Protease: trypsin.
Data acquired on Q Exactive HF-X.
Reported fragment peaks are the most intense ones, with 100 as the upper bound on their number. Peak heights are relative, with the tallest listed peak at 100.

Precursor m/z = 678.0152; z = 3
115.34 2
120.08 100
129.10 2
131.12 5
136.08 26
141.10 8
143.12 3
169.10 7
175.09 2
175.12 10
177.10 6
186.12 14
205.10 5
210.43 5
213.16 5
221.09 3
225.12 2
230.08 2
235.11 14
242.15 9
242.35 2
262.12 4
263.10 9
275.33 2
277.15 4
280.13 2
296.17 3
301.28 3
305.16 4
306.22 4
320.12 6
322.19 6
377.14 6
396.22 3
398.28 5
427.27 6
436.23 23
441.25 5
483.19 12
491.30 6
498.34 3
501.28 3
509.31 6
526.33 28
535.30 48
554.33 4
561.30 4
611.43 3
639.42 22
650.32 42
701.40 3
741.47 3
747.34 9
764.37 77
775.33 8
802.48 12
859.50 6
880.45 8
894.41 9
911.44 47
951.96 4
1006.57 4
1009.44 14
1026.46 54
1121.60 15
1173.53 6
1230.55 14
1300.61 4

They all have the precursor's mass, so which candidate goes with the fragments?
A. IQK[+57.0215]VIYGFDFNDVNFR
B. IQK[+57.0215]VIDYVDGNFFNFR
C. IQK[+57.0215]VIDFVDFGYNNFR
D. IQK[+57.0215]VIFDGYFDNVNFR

Answer: A
Totals of matched b and y ions: 19 for A, 7 for B, 7 for C and 12 for D.

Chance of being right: 90%
Marked peaks: imm. F 120.08; imm. Y 136.08; y1 175.12; int. GF-CO 177.10; int. GF 205.10; int. VI 213.16; int. YG 221.09; b2-NH3 225.12; int. ND 230.08; int. FD-CO 235.11; b2 242.15; int. FN 262.12; int. FD 263.10; int. IY 277.15; y2-NH3 305.16; int. GFD 320.12; y2 322.19; int. DFN 377.14; int. K[+57.0215]VI 398.28; b3 427.27; y3 436.23; int. YGFD 483.19; a4 498.34; b4-NH3 509.31; b4 526.33; y4 535.30; b9++ 561.30; a5 611.43; b5 639.42; y5 650.32; y6-NH3 747.34; y6 764.37; b6 802.48; b7 859.50; y7-NH3 894.41; y7 911.44; b8 1006.57; y8-NH3 1009.44; y8 1026.46; b9 1121.60; y9 1173.53; y10 1230.55